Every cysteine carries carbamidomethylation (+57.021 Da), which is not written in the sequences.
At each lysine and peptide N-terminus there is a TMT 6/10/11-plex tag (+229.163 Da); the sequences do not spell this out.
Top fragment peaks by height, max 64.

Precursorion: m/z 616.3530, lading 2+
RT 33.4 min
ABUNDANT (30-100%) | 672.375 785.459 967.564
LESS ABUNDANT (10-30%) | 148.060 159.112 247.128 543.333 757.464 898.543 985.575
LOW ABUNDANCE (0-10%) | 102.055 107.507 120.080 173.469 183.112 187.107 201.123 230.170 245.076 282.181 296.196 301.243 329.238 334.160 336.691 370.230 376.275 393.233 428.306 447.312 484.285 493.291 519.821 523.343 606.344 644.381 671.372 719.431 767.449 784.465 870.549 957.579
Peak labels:
  672.375 b(4)
  785.459 b(5)
  967.564 b(7)-H2O
  898.543 b(6)
  543.333 b(3)
  148.060 y(1)
  247.128 y(2)
  985.575 b(7)
  159.112 int(SV-CO)
  757.464 a(5)
  187.107 int(SV)
  183.112 int(LS-H2O)
  644.381 a(4)
  329.238 b(1)
  428.306 b(2)
  767.449 b(5)-H2O
  201.123 int(LS)
  230.170 whole tag
  870.549 a(6)
  957.579 a(7)
  334.160 y(3)
  301.243 a(1)
  102.055 Imm-E
  245.076 int(DE)
Proposed peptide: VVDEILSVE (confidence 99%)
Modified residues: only the fixed ones; Calculated monoisotopic mass: 1230.6910 Da; Error: +0.3 ppm; Explained intensity: 93%; Bonds covered: 8 of 8; Protein: ADP-ribosylhydrolase ARH3 (CTHT_0064750, G0SG22); Location: 348-356; Residues whose order the peaks leave open: none

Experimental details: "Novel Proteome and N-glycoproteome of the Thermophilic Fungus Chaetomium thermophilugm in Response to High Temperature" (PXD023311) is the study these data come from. The sample under study is from Thermochaetoides thermophila. Protease: trypsin. Data were collected with HCD fragmentation on Q Exactive Plus.